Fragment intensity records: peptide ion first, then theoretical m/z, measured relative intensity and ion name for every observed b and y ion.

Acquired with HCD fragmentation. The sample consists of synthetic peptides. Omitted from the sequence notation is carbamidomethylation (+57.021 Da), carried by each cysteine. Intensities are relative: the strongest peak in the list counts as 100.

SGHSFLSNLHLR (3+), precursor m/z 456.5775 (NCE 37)
145.0608  3 <b2>,
175.1190  60 <y1>,
213.1346  36 <y3++>,
269.6766  8 <y4++>,
282.1197  36 <b3>,
288.2030  65 <y2>,
326.6981  3 <y5++>,
358.6718  1 <b7++>,
369.1517  24 <b4>,
370.2141  8 <y6++>,
425.2619  100 <y3>,
426.7561  4 <y7++>,
500.2903  1 <y8++>,
516.2201  20 <b5>,
538.3460  32 <y4>,
543.8063  1 <y9++>,
629.3042  13 <b6>,
652.3889  27 <y5>,
716.3362  5 <b7>,
739.4210  57 <y6>,
830.3792  4 <b8>,
852.5050  24 <y7>,
943.4632  1 <b9>,
999.5734  2 <y8>,
1086.6055  2 <y9>

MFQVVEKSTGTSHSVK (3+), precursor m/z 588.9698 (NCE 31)
147.1128  19 <y1>,
279.1162  27 <b2>,
333.2133  5 <y3>,
407.1747  30 <b3>,
452.2302  4 <y9++>,
470.2722  5 <y4>,
506.2432  10 <b4>,
516.2776  23 <y10++>,
580.7990  17 <y11++>,
630.3331  68 <y12++>,
658.3519  10 <y6>,
679.8674  87 <y13++>,
715.3734  26 <y7>,
743.8966  100 <y14++>,
760.3641  4 <b14++>,
816.4210  16 <y8>,
817.4308  84 <y15++>,
903.4531  49 <y9>,
1031.5480  13 <y10>,
1160.5906  17 <y11>,
1259.6591  11 <y12>,
1358.7274  3 <y13>

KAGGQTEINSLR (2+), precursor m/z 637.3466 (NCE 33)
175.1190  29 <y1>,
200.1394  19 <b2>,
257.1608  6 <b3>,
288.2030  4 <y2>,
314.1823  4 <b4>,
375.2350  7 <y3>,
442.2408  5 <b5>,
489.2780  15 <y4>,
493.7487  2 <b10++>,
543.2885  2 <b6>,
573.2991  3 <y11++>,
602.3621  22 <y5>,
672.3311  8 <b7>,
731.4046  20 <y6>,
785.4152  5 <b8>,
832.4523  44 <y7>,
899.4581  5 <b9>,
960.5109  11 <y8>,
986.4902  27 <b10>,
1017.5323  17 <y9>,
1074.5538  100 <y10>,
1099.5742  3 <b11>,
1145.5909  97 <y11>

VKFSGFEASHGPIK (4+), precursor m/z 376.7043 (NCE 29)
147.1128  100 <y1>,
228.1707  10 <b2>,
260.1969  8 <y2>,
276.1686  38 <y5++>,
319.6847  54 <y6++>,
355.2032  46 <y7++>,
357.2496  18 <y3>,
377.1927  22 <y11+++>,
414.2711  92 <y4>,
419.7245  19 <y8++>,
468.9138  8 <y13+++>,
493.2587  17 <y9++>,
519.2925  20 <b5>,
521.7695  3 <y10++>,
551.3300  30 <y5>,
565.2855  12 <y11++>,
638.3621  47 <y6>,
666.3610  6 <b6>,
709.3992  38 <y7>,
838.4418  23 <y8>

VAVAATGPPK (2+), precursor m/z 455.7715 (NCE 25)
147.1128  2 <y1>,
171.1128  100 <b2>,
244.1656  3 <y2>,
270.1812  25 <b3>,
285.6659  1 <y6++>,
321.1845  1 <y7++>,
341.2183  20 <y3>,
370.7187  36 <y8++>,
398.2398  13 <y4>,
406.2372  3 <y9++>,
412.2554  2 <b5>,
499.2875  17 <y5>,
513.3031  1 <b6>,
570.3246  48 <y6>,
641.3617  96 <y7>,
667.3774  1 <b8>,
740.4301  92 <y8>,
764.4301  1 <b9>,
811.4672  29 <y9>